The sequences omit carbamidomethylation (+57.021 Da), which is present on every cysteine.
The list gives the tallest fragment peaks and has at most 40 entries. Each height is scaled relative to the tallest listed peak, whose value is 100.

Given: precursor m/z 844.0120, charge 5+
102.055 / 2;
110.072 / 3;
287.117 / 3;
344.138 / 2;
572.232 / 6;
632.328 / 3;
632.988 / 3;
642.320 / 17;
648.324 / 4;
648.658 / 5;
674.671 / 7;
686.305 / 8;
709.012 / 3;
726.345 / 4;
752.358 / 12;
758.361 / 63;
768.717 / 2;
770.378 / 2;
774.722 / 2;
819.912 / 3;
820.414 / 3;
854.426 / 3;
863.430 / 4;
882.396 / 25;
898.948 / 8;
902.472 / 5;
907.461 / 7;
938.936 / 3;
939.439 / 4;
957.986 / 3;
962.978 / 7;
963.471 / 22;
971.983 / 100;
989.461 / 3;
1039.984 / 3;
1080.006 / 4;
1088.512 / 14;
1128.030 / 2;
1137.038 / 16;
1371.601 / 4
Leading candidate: ACLKRREEEKVSAVSAEPPTTLPGTHPGLSETTNPMGHM
Estimated probability: 0.90
Modified residues: only the fixed ones | Monoisotopic mass: 4215.0511 Da | Precursor mass error: -6.5 ppm | Bond coverage: 10 of 38 | Protein match: Transcription factor 12 (TCF12, Q99081) | Location: 644-682 | Organism: Homo sapiens | Observed mass: 4215.024 Da
Peak assignments:
102.055 / 2 <imm E>;
110.072 / 3 <imm H>;
287.117 / 3 <y2>;
344.138 / 2 <y3>;
572.232 / 6 <y5>;
632.328 / 3 <unknown>;
632.988 / 3 <unknown>;
642.320 / 17 <unknown>;
648.324 / 4 <unknown>;
648.658 / 5 <unknown>;
674.671 / 7 <unknown>;
686.305 / 8 <y13 2+>;
709.012 / 3 <unknown>;
726.345 / 4 <unknown>;
752.358 / 12 <unknown>;
758.361 / 63 <y22 3+>;
768.717 / 2 <unknown>;
770.378 / 2 <unknown>;
774.722 / 2 <unknown>;
819.912 / 3 <unknown>;
820.414 / 3 <unknown>;
854.426 / 3 <unknown>;
863.430 / 4 <unknown>;
882.396 / 25 <y17 2+>;
898.948 / 8 <unknown>;
902.472 / 5 <unknown>;
907.461 / 7 <unknown>;
938.936 / 3 <y18 2+>;
939.439 / 4 <y18 2+ 13C>;
957.986 / 3 <unknown>;
962.978 / 7 <unknown>;
963.471 / 22 <unknown>;
971.983 / 100 <unknown>;
989.461 / 3 <y19 2+>;
1039.984 / 3 <y20 2+>;
1080.006 / 4 <y21-NH3 2+>;
1088.512 / 14 <y21 2+>;
1128.030 / 2 <y22-H2O 2+>;
1137.038 / 16 <y22 2+>;
1371.601 / 4 <y13>

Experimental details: The sample was obtained from Homo sapiens. The sample: strain: U2OS; material: cells; extract: SUMO-modified peptides enriched; method: Q Exactive HF, unfractionated; fraction: unfractionated. Fragmentation was carried out by HCD.